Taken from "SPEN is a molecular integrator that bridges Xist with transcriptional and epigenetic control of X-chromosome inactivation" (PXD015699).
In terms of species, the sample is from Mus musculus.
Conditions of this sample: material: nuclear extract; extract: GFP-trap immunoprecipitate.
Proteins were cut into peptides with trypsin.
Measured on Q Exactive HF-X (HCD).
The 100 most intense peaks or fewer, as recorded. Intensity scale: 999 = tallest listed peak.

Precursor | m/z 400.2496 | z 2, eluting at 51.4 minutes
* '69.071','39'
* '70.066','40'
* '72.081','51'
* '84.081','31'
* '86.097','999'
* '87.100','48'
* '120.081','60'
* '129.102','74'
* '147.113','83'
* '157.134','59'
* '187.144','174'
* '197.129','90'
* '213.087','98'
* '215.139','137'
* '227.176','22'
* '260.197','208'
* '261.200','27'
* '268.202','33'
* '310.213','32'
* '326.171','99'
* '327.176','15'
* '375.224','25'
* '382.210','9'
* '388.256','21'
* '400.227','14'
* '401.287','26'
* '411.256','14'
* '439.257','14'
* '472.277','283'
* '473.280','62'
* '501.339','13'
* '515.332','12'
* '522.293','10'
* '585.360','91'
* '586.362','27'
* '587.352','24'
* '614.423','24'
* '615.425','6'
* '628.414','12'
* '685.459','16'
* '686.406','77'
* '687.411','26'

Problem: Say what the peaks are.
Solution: 147.11 is y1 +K; 260.20 is y2 +I; 375.22 is y3 +D; 472.28 is y4 +P; 585.36 is y5 +I; 686.41 is y6 +T; 215.14 is b2 +IT; 129.10 is y1-H2O; 197.13 is b2-H2O; 310.21 is b3-H2O; 522.29 is b5-H2O; 187.14 is a2; 213.09 is internal-PD; 326.17 is internal-IPD; 439.26 is internal-IPDI; 70.07 is imm P; 84.08 is imm K-NH3; 86.10 is imm L/I; 87.10 is imm L/I iso1; 261.20 is y2 iso1; 327.18 is internal-IPD iso1; 473.28 is y4 iso1; 586.36 is y5 iso1; 687.41 is y6 iso1

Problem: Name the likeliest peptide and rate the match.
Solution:
  ITIPDIK, 0.99
Likely co-fragmented peptide: LALLLQK/2 at m/z 399.78, with 388.26 is y3; 501.34 is y4; 614.42 is y5; 685.46 is y6